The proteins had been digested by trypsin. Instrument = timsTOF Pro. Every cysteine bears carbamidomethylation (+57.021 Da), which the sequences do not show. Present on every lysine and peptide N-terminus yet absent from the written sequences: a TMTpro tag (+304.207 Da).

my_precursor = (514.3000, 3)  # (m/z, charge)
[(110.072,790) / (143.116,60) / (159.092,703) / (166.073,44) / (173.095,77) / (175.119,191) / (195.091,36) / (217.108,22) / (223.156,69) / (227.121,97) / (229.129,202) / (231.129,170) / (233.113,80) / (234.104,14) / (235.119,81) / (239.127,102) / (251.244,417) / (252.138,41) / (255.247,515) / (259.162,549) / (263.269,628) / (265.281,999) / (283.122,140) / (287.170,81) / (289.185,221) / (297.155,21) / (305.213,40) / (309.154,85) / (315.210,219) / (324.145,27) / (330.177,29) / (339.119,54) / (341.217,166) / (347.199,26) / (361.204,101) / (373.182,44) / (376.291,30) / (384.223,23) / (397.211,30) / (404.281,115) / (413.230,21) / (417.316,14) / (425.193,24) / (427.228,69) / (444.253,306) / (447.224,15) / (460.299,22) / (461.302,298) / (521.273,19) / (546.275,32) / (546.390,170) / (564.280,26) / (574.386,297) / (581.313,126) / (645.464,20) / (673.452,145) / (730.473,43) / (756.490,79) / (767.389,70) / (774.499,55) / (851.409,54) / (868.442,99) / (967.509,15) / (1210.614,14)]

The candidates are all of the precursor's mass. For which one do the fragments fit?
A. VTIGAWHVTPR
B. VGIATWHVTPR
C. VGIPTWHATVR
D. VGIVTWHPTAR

D, which is VGIVTWHPTAR.

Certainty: 99%
Annotation: 175.12 = y1, 347.20 = y3, 444.25 = y4, 581.31 = y5, 767.39 = y6, 868.44 = y7, 967.51 = y8, 404.28 = b1, 461.30 = b2, 574.39 = b3, 673.45 = b4, 774.50 = b5, 229.13 = y2-NH3, 330.18 = y3-NH3, 427.23 = y4-NH3, 564.28 = y5-NH3, 851.41 = y7-NH3, 756.49 = b5-H2O, 376.29 = a1, 546.39 = a3, 235.12 = int HP, 324.15 = int WH, 425.19 = int TWH, 110.07 = H immonium, 159.09 = W immonium, 305.21 = whole tag